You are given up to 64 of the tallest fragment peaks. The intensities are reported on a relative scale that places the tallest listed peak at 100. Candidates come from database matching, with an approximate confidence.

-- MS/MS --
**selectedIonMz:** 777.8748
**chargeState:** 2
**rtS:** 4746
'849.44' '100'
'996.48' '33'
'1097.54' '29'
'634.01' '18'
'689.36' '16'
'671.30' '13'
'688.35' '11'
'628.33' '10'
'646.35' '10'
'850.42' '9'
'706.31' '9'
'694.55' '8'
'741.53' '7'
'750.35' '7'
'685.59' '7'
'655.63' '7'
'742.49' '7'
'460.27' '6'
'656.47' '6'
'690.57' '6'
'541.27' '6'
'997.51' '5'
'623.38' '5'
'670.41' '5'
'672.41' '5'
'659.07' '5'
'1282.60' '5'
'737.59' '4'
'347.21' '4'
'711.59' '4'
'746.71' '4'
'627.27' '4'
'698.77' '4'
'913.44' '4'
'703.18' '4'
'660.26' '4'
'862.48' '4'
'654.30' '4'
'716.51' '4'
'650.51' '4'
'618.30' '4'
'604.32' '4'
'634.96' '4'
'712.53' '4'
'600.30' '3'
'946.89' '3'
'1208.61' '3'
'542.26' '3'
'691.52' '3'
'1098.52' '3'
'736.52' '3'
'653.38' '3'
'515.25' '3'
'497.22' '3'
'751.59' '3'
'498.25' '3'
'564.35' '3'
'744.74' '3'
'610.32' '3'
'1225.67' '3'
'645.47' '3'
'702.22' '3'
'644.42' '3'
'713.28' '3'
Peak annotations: {"y(3)": 347.21, "y(4)": 460.27, "b(6)-H2O": 541.27, "y(5)": 623.38, "b(7)-H2O": 688.35, "b(7)-NH3": 689.36, "b(7)": 706.31, "y(7)": 849.44, "y(7) 13C": 850.42, "y(8)": 996.48, "y(8) 13C": 997.51, "y(9)": 1097.54, "y(9) 13C": 1098.52, "y(10)": 1225.67, "y(11)": 1282.60}
Peptide candidates:
* ASNGQTFPEYLTAR (prob. 0.90)
Mods: none
Theoretical neutral mass: 1553.7474 Da
Mass error: -8.0 ppm
Matched intensity: 50%
Backbone bonds with an ion: 8 of 13
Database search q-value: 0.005
Neutral mass: 1553.735 Da

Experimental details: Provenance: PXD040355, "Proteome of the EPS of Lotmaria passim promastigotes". Recorded for this sample: organism: Lotmaria passim; material: extracellular polymeric substances with extracellular vesicles from promastigotes; time: late-log phase; extract: 100,000 x g ultracentrifugation pellet, in-gel trypsin digest. The digest was prepared with trypsin. Instrument: LTQ Orbitrap Velos; fragmentation: CID. Low-resolution MS/MS; allow 0.5 m/z on fragment masses.